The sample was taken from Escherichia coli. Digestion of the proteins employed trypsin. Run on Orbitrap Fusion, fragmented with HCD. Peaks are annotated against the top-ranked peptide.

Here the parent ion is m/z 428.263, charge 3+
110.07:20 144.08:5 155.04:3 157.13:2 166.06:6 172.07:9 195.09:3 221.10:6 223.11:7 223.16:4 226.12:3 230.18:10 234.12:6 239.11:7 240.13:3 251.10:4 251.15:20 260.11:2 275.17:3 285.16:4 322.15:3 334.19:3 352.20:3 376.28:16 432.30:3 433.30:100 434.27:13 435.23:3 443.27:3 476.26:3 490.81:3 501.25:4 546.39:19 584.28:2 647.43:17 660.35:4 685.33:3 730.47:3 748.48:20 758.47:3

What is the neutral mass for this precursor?
The neutral mass is 1281.767 Da, from (m/z − 1.00728) × 3.

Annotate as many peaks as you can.
* 110.07 = imm H
* 144.08 = a2
* 155.04 = b2-NH3
* 172.07 = b2
* 221.10 = internal HT-H2O
* 223.16 = internal IH-CO
* 239.11 = internal HT
* 251.15 = internal IH
* 285.16 = b3
* 334.19 = internal IHT-H2O
* 352.20 = internal IHT
* 376.28 = y1
* 433.30 = y2
* 434.27 = y6-H2O²⁺
* 443.27 = y6²⁺
* 490.81 = y7-H2O²⁺
* 546.39 = y3
* 647.43 = y4
* 730.47 = y5-H2O
* 748.48 = y5

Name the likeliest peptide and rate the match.
NGIIHTTIGK(+229.16)
Chance of being right: 99%

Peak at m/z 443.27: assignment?
m/z 443.27 is assigned as y6²⁺, that is, the last 6 residues (HTTIGK), charge 2+.

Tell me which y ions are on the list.
y1, y2, y3, y4, y5 and y6.

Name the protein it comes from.
Large ribosomal subunit protein uL1 (rplA, P0A7L2), residues 168 to 177.

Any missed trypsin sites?
No site was missed.